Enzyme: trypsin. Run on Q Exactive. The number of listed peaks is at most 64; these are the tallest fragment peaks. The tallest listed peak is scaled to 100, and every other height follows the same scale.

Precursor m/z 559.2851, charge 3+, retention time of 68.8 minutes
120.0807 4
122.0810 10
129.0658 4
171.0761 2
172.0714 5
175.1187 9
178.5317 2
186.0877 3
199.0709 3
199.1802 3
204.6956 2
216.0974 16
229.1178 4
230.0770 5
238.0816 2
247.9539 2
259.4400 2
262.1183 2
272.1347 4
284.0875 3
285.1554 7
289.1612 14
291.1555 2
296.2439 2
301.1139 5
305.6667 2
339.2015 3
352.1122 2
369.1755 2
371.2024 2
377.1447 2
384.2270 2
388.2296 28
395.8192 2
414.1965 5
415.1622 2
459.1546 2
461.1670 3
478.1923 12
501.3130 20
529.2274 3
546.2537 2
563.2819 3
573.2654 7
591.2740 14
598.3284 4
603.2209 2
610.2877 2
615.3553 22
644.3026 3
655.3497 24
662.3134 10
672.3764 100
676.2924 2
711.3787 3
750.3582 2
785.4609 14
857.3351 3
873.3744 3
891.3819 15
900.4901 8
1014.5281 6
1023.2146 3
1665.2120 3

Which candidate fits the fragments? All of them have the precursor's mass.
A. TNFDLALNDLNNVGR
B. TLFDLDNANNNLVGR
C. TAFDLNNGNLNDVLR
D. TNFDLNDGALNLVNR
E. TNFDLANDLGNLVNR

Candidate E. Matches (b and y ions) = 7 for A, 2 for B, 4 for C, 8 for D and 14 for E.

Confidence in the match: 99%
Assigned peaks: 120.08 [F immonium] | 172.07 [internal GN] | 175.12 [y1] | 186.09 [internal AN] | 199.07 [b2-NH3] | 216.10 [b2] | 229.12 [internal DL] | 230.08 [internal ND] | 262.12 [internal NF] | 272.13 [y2-NH3] | 285.16 [internal LGN] | 289.16 [y2] | 301.11 [internal AND] | 371.20 [y3-NH3] | 377.14 [internal NFD] | 388.23 [y3] | 414.20 [internal DLAN] | 461.17 [b4-NH3] | 478.19 [b4] | 501.31 [y4] | 563.28 [a5] | 573.27 [b5-H2O] | 591.27 [b5] | 598.33 [y5-NH3] | 615.36 [y5] | 644.30 [b6-H2O] | 655.35 [y6-NH3] | 662.31 [b6] | 672.38 [y6] | 785.46 [y7] | 873.37 [b8-H2O] | 891.38 [b8] | 900.49 [y8] | 1014.53 [y9]